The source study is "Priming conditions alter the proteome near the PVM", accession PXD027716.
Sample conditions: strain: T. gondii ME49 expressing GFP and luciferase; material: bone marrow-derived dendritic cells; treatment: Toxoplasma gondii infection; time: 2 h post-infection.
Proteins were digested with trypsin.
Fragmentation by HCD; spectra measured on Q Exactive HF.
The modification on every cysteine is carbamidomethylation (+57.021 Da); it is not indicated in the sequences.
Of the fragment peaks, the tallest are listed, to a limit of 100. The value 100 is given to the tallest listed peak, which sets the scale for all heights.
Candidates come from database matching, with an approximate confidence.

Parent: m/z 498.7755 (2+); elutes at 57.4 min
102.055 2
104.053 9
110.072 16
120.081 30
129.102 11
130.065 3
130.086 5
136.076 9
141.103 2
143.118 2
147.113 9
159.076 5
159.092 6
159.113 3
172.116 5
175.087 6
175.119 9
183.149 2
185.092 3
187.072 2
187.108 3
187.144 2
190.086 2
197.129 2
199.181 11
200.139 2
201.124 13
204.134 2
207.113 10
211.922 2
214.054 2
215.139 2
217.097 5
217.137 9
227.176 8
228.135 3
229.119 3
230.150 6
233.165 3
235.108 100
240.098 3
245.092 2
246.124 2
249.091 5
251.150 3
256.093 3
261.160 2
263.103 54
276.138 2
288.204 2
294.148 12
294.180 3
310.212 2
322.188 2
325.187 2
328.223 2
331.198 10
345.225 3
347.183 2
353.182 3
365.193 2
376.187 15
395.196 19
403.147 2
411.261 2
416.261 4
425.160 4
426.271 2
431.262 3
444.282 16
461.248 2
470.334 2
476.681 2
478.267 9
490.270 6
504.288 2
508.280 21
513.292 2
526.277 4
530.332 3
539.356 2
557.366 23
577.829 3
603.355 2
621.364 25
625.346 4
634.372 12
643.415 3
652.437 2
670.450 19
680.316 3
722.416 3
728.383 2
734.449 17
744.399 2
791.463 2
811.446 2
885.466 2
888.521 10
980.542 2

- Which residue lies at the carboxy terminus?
  K = lysine.

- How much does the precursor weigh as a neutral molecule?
  Taking the proton mass 1.00728 off the m/z and then multiplying by 2 gives 995.536 Da.

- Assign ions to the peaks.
  147.113: y1 +K
294.148: y2 +M[+15.9949]
395.196: y3 +T
508.280: y4 +L
621.364: y5 +L
734.449: y6 +L
263.103: b2 +DF
376.187: b3 +L
129.102: y1-H2O
130.086: y1-NH3
230.150: y2-CH4SO
276.138: y2-H2O
331.198: y3-CH4SO
444.282: y4-CH4SO
490.270: y4-H2O
557.366: y5-CH4SO
603.355: y5-H2O
670.450: y6-CH4SO
245.092: b2-H2O
235.108: a2
187.144: LT-CO internal
197.129: LT-H2O internal
199.181: LL-CO internal
215.139: LT internal
227.176: LL internal
233.165: FL-CO internal
249.091: TM[+15.9949] internal
261.160: FL internal
310.212: LLT-H2O internal
328.223: LLT internal
104.053: imm(M)
120.081: imm(F)

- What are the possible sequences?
  1. DFLLLTM[+15.9949]K (99%)

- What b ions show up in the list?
  b2 and b3.

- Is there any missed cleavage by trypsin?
  Zero.